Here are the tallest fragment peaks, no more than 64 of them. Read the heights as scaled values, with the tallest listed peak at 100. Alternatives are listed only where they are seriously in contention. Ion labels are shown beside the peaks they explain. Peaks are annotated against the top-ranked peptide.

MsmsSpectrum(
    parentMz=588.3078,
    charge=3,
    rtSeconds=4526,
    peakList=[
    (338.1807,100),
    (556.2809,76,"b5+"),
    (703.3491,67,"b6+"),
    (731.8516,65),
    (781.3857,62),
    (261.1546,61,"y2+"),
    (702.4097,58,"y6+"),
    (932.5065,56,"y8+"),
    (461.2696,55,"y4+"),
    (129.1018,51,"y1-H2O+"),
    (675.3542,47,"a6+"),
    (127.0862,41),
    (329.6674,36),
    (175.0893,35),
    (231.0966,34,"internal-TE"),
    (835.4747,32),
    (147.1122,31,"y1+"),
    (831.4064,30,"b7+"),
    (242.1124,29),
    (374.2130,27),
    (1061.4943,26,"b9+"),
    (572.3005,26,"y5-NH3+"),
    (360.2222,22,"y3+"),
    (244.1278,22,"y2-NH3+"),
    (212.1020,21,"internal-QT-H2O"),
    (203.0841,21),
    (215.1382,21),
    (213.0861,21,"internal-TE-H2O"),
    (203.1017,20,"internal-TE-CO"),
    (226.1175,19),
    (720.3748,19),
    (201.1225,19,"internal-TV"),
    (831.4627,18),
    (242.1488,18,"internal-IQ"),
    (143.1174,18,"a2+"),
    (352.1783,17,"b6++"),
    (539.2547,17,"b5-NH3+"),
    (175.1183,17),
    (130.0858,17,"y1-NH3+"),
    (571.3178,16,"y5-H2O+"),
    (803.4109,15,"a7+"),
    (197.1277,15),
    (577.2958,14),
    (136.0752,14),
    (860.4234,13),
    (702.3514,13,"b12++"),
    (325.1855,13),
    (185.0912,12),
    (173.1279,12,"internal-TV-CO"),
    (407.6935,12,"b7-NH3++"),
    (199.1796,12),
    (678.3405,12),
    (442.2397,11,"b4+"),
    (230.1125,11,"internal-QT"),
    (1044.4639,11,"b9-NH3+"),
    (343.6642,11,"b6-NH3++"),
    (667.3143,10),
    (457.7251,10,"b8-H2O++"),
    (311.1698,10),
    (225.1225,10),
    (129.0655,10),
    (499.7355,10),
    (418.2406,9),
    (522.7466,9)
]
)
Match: GLRDNFQTEIQTVNK
Posterior probability: 99%
Not ruled out: none in contention
Elemental formula: C75H123N23O26 | Matched intensity: 57% | From protein: Aspartate--tRNA ligase, cytoplasmic (DARS1, A0A671XKG4) | Protein positions: 346-360 | Taxon: Sparus aurata | Observed mass: 1761.902 Da | Order taken from the database: G1-D4, T8-E9, I10-Q11

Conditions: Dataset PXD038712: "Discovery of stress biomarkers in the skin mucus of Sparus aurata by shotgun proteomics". Species of origin: Sparus aurata. Recorded for this sample: material: skin mucus; treatment: hypoxia. The enzyme used for digestion was trypsin. Instrument of acquisition: Q Exactive.